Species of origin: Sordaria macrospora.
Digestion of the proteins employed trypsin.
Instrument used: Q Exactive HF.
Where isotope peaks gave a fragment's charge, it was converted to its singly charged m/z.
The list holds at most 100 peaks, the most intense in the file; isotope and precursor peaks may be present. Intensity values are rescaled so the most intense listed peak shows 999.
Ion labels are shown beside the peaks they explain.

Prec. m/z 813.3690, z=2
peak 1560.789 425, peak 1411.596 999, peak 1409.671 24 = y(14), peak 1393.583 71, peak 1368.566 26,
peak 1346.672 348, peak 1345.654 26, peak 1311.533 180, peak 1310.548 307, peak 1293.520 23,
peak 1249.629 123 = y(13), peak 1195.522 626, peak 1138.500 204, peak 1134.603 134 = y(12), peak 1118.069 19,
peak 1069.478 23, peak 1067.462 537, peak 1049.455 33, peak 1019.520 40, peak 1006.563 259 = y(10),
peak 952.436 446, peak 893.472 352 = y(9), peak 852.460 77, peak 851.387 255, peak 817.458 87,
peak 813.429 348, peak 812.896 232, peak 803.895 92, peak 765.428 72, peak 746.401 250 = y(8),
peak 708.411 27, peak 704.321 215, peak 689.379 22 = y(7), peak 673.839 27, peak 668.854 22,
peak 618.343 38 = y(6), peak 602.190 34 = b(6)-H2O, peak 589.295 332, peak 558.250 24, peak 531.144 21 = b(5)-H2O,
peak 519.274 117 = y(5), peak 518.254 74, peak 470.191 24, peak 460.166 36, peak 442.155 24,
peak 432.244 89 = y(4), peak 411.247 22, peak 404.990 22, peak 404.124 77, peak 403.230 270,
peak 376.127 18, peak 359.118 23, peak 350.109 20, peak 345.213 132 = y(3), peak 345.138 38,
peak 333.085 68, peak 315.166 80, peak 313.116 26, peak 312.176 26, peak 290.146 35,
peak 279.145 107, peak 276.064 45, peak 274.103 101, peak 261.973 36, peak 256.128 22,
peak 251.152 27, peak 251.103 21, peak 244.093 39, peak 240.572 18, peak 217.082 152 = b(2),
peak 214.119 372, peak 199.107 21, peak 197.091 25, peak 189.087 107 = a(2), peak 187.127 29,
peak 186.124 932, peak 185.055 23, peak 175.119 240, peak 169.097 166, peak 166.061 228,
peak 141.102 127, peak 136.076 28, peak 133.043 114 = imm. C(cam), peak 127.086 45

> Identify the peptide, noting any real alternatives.
SEC[Carbamidomethyl]DGALFGAVSSPTK
Probability: 90%

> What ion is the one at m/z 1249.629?
At m/z 1249.629 the ion is y(13), which denotes the last 13 residues (DGALFGAVSSPTK), charge 1+.